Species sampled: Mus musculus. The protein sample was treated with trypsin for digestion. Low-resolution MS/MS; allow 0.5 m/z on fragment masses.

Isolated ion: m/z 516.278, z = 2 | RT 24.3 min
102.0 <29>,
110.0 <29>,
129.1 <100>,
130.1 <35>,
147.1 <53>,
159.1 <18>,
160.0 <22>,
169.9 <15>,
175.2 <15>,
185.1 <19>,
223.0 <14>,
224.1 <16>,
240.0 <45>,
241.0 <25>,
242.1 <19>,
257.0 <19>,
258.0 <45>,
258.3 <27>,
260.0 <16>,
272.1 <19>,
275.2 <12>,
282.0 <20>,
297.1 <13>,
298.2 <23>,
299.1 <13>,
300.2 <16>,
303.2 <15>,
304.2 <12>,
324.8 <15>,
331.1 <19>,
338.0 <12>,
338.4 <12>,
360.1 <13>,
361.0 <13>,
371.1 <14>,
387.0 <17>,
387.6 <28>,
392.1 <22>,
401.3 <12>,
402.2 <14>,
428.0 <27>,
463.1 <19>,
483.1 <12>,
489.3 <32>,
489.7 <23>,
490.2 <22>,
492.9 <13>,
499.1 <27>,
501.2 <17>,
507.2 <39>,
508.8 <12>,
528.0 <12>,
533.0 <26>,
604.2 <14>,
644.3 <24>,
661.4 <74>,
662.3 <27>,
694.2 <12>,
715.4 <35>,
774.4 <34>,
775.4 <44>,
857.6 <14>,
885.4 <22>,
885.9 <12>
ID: EQIGDSVRK
Probability: 99%
Mods: none
Molecular formula: C42H74N14O16
Calculated monoisotopic mass: 1030.5407 Da
Share of listed intensity explained: 39%
Cleavages seen: 7 of 8
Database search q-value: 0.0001
Observed mass: 1030.541 Da
Residues the ladder does not order: E1-Q2
Labelled peaks:
ion	m/z
a1	102.0
y1-H2O	129.1
y1	147.1
b2-H2O	240.0
b2	258.0
y2	303.2
b3	371.1
y3	402.2
y4	489.3
parent-H2O²⁺	507.2
y5	604.2
y6-NH3	644.3
y6	661.4
y6 M+1	662.3
y7	774.4
b8	885.4